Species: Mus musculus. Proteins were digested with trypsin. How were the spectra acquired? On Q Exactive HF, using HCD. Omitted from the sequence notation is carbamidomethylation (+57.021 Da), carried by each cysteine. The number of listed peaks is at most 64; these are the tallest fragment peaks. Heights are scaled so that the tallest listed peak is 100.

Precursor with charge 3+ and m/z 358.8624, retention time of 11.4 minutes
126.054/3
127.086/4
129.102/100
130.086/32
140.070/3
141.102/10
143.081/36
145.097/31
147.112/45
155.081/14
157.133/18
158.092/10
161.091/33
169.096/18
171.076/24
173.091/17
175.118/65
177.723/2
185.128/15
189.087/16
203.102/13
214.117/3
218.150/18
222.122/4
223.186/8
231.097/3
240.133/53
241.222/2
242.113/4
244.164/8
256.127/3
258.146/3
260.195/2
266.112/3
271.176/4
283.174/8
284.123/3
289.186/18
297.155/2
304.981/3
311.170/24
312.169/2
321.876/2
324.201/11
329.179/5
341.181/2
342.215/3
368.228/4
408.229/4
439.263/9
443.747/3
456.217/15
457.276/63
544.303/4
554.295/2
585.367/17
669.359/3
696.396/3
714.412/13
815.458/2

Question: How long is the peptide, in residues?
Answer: Residue count: 11.

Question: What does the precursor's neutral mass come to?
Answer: The m/z less the proton mass (1.00728), all multiplied by 3, is 1073.565 Da.

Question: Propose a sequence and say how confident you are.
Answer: STATEKPAAAK (firm)

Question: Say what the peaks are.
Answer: {"y(1)": 147.112, "y(2)": 218.150, "y(3)": 289.186, "y(3) 2+": 145.097, "y(5)": 457.276, "y(6)": 585.367, "y(7)": 714.412, "y(8)": 815.458, "y(8) 2+": 408.229, "y(9) 2+": 443.747, "b(2)": 189.087, "y(1)-H2O": 129.102, "y(1)-NH3": 130.086, "y(3)-H2O": 271.176, "y(4)-H2O": 342.215, "y(7)-H2O": 696.396, "b(2)-H2O": 171.076, "b(3)-H2O": 242.113, "a(2)": 161.091, "internal AAA": 214.117, "internal PAA": 240.133, "internal PAAA": 311.170, "internal KPAA": 368.228}

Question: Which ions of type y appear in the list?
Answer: y1, y2, y3, y5, y6, y7, y8 and y9.

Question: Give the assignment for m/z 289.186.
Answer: That's y(3) at m/z 289.186, in other words the last 3 residues (AAK), charge 1+.